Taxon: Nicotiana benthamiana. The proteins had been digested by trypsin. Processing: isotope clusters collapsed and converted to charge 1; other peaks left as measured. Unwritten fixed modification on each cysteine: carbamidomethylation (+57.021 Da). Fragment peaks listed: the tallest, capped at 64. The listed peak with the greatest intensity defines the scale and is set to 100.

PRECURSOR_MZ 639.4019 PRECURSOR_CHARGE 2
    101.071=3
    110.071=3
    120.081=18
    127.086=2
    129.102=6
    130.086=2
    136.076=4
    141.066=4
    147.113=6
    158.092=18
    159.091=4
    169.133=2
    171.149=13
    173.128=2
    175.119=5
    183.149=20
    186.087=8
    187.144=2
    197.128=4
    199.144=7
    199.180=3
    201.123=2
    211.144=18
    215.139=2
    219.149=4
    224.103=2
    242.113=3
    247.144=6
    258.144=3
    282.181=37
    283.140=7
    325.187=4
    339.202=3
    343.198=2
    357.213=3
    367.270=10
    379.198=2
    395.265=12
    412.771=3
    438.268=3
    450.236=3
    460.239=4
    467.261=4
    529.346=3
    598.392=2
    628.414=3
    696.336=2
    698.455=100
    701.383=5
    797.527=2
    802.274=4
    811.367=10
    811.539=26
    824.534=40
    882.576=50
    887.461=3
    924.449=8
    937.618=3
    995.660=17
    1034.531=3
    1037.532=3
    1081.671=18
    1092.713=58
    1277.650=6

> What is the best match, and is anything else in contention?
NAPLALPVILTR
Assignment confidence: 99%

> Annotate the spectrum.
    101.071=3 [none]
    110.071=3 [none]
    120.081=18 [none]
    127.086=2 [none]
    129.102=6 [none]
    130.086=2 [none]
    136.076=4 [none]
    141.066=4 [none]
    147.113=6 [none]
    158.092=18 [a2]
    159.091=4 [none]
    169.133=2 [int(PV-CO)]
    171.149=13 [none]
    173.128=2 [none]
    175.119=5 [y1]
    183.149=20 [int(PL-CO)]
    186.087=8 [b2]
    187.144=2 [int(LT-CO)]
    197.128=4 [int(PV)]
    199.144=7 [none]
    199.180=3 [none]
    201.123=2 [none]
    211.144=18 [int(PL)]
    215.139=2 [int(LT)]
    219.149=4 [none]
    224.103=2 [none]
    242.113=3 [none]
    247.144=6 [none]
    258.144=3 [none]
    282.181=37 [int(APL)]
    283.140=7 [b3]
    325.187=4 [none]
    339.202=3 [none]
    343.198=2 [none]
    357.213=3 [none]
    367.270=10 [none]
    379.198=2 [b4-NH3]
    395.265=12 [int(PLAL)]
    412.771=3 [none]
    438.268=3 [none]
    450.236=3 [b5-NH3]
    460.239=4 [none]
    467.261=4 [b5]
    529.346=3 [none]
    598.392=2 [none]
    628.414=3 [none]
    696.336=2 [none]
    698.455=100 [y6]
    701.383=5 [none]
    797.527=2 [none]
    802.274=4 [none]
    811.367=10 [none]
    811.539=26 [y7]
    824.534=40 [none]
    882.576=50 [y8]
    887.461=3 [none]
    924.449=8 [none]
    937.618=3 [none]
    995.660=17 [y9]
    1034.531=3 [none]
    1037.532=3 [none]
    1081.671=18 [none]
    1092.713=58 [y10]
    1277.650=6 [none]

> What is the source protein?
Paired amphipathic helix protein Sin3-like 3 isoform X1 (LOC104217172, A0A1U7VTB6, Nicotiana sylvestris), residues 563 to 574; the same sequence is also encoded elsewhere (other genes: 2).

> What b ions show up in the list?
b2, b3 and b5.

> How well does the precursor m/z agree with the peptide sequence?
Calculated m/z: 639.4006; error: +2.0 ppm.